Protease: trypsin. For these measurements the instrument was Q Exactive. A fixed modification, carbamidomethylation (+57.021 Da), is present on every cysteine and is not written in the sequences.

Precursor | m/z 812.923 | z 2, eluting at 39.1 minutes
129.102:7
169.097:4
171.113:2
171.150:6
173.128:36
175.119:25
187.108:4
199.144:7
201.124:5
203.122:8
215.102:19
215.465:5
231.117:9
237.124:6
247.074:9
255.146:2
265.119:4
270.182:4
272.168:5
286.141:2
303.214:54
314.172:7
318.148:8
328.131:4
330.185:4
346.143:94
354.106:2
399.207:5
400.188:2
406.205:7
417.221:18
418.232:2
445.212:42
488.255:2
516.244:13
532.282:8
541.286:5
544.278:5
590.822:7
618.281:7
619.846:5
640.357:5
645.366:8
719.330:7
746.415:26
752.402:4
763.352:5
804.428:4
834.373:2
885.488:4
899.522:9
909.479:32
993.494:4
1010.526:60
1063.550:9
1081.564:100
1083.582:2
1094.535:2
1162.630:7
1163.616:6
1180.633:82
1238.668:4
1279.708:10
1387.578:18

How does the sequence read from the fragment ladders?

The precursor appears at m/z 812.923 with charge 2+; its neutral mass is 1623.831 Da.

y series, C-terminal residue first, counted from water plus a proton (19.018):
y1 175.119: +156.101 = R
y2 303.214: +128.095 = K
y4 532.282: +229.068 = a gap (could be D + N, in either order)
y5 645.366: +113.084 = L/I
y6 746.415: +101.049 = T
y7 909.479: +163.064 = Y
y8 1010.526: +101.047 = T
y9 1081.564: +71.038 = A
y10 1180.633: +99.069 = V
y11 1279.708: +99.075 = V
Subtract the last y ion from the whole peptide (MH+): 345.13 = a stretch that the mass alone does not identify

b ions read from the N-terminal end; the starting point is a proton (1.007):
b2 215.102: +214.095 = a gap (could be D + V, in either order)
b3 346.143: +131.041 = M
b4 445.212: +99.069 = V
b5 544.278: +99.066 = V

These steps get as far as [gap 214.095]MVVATYTL[gap 229.068]KR, leaving the gaps open. I and L are not distinguished.

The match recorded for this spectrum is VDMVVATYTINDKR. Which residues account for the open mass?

VD accounts for the 214.095 gap (calc. 214.095).
ND accounts for the 229.068 gap (calc. 229.070).
The whole peptide comes to 1623.829 Da, against 1623.831 measured.

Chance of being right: 0.99
What each peak is: [(175.119, "y1"), (303.214, "y2"), (532.282, "y4"), (645.366, "y5"), (746.415, "y6"), (909.479, "y7"), (1010.526, "y8"), (1081.564, "y9"), (541.286, "y9++"), (1180.633, "y10"), (590.822, "y10++"), (1279.708, "y11"), (640.357, "y11++"), (215.102, "b2"), (346.143, "b3"), (445.212, "b4"), (544.278, "b5"), (993.494, "y8-NH3"), (1063.550, "y9-H2O"), (1162.630, "y10-H2O"), (1163.616, "y10-NH3"), (328.131, "b3-H2O"), (187.108, "a2"), (318.148, "a3"), (171.113, "internal VA"), (171.150, "internal VV-CO"), (199.144, "internal VV"), (203.122, "internal MV-CO"), (231.117, "internal MV"), (237.124, "internal TY-CO"), (247.074, "internal DM"), (265.119, "internal TY"), (270.182, "internal VVA"), (330.185, "internal MVV")]